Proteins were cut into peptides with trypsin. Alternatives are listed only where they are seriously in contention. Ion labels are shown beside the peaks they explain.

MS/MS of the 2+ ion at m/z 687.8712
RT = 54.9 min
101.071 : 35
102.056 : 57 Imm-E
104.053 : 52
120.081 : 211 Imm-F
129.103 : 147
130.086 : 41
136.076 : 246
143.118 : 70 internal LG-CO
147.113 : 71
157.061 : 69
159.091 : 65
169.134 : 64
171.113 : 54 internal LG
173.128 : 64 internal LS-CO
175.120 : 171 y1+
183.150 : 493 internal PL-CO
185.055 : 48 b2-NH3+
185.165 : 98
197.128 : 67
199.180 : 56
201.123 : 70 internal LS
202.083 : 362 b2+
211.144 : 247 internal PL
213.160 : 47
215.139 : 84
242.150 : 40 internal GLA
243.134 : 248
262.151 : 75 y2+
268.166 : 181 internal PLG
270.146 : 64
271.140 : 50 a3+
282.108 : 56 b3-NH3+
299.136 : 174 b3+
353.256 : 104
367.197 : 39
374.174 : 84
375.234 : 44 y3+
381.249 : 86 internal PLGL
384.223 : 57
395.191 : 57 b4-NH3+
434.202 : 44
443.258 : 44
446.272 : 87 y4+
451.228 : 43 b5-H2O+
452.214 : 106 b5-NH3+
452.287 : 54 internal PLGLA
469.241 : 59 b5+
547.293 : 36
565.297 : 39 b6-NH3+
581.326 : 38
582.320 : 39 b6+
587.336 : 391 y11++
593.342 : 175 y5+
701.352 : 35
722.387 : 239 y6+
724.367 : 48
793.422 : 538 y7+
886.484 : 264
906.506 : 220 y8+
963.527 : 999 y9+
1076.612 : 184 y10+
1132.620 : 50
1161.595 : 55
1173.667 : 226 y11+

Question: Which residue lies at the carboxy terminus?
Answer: Arginine, written R.

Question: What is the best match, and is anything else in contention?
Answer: SNPLGLAEFALSR - high

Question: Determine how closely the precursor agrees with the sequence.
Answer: From the calculated m/z, 687.8724, an error of -1.8 ppm follows.

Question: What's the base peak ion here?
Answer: The peak at m/z 963.527 is y9+: the last 9 residues (GLAEFALSR), charge 1+.

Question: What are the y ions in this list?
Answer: y1, y2, y3, y4, y5, y6, y7, y8, y9, y10 and y11.